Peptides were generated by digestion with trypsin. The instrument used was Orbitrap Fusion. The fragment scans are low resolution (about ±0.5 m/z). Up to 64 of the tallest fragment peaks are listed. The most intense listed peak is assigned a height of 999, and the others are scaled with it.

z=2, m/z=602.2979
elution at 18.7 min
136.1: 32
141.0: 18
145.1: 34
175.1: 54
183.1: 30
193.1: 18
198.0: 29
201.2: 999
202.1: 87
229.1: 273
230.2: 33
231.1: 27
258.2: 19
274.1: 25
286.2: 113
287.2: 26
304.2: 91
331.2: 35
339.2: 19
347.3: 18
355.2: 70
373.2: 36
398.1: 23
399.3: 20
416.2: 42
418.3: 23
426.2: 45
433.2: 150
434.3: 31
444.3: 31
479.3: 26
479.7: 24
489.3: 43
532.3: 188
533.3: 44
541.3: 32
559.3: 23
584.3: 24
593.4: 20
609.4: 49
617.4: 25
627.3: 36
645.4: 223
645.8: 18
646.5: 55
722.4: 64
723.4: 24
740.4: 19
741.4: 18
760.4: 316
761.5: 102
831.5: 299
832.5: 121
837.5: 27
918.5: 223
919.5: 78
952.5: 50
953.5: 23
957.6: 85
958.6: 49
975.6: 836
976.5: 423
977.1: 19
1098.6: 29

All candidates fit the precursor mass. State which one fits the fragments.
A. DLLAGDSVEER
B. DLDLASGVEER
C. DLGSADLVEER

C

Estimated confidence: very high
Annotation: 175.1: y1, 201.2: a2, 229.1: b2, 258.2: a3, 286.2: b3, 304.2: y2, 355.2: b4-H2O, 373.2: b4, 426.2: b5-H2O, 433.2: y3, 434.3: y3 iso1, 444.3: b5, 532.3: y4, 533.3: y4 iso1, 541.3: b6-H2O, 559.3: b6, 627.3: y5-H2O, 645.4: y5, 760.4: y6, 761.5: y6 iso1, 831.5: y7, 832.5: y7 iso1, 918.5: y8, 919.5: y8 iso1, 957.6: y9-H2O, 975.6: y9, 976.5: y9 iso1